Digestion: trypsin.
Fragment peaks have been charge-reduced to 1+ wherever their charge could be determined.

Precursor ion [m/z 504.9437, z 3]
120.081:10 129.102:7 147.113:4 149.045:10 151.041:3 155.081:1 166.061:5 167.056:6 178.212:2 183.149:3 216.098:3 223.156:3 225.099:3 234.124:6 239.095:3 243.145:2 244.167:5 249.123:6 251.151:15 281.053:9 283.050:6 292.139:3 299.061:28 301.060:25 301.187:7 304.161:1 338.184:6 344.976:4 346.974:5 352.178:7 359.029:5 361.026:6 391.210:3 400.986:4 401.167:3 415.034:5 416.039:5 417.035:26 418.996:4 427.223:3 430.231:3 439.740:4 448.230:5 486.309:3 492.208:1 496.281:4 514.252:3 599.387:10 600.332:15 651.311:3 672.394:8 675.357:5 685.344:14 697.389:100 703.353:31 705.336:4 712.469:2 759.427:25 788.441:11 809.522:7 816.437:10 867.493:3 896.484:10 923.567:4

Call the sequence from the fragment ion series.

Given a precursor m/z of 504.9437 and a charge of 3+, the neutral mass equals 1511.809 Da.

y ions: C-terminus first, starting mass water plus a proton (19.018):
y1 147.113: +128.095 = K
y2 244.167: +97.054 = P
y3 301.187: +57.020 = G
y4 430.231: +129.044 = E
y6 600.332: +170.101 = a gap that could be A + V, or G + L/I
y7 697.389: +97.057 = P
y9 867.493: +170.104 = a gap that could be A + V, or G + L/I
How far from the last y ion to MH+? 645.32 = residues left unassigned

Starting from a proton (1.007), the b series reads from the N-terminus:
b2 155.081: +154.074 = a gap that could be G + P
b3 292.139: +137.058 = H
b4 391.210: +99.071 = V
b5 448.230: +57.020 = G
b(n) 703.353: +255.123 = residues left unassigned
b(n) 816.437: +113.084 = L/I

Joining the ladders at b 448.230 and y 867.493: 198.10 = a gap that could be P + T
Joining the ladders at b 703.353 and y 867.493: 57.02 = G

Sequence with mass gaps: [154.074 Da]HVG[198.10 Da]GLP[170.101 Da]EGPK. I and L are not distinguished.

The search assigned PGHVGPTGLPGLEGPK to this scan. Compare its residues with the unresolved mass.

PG accounts for the 154.074 gap (calc. 154.074).
PT accounts for the 198.10 gap (calc. 198.100).
GL accounts for the 170.101 gap (calc. 170.106).
Peptide mass: 1511.810 Da (calculated).

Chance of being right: 99%
Peak identities:
- 147.113: y1
- 244.167: y2
- 301.187: y3
- 430.231: y4
- 600.332: y6
- 697.389: y7
- 867.493: y9
- 155.081: b2
- 292.139: b3
- 391.210: b4
- 448.230: b5
- 703.353: b8
- 352.178: b8²⁺
- 816.437: b9
- 129.102: y1-H2O
- 685.344: b8-H2O
- 675.357: a8
- 788.441: a9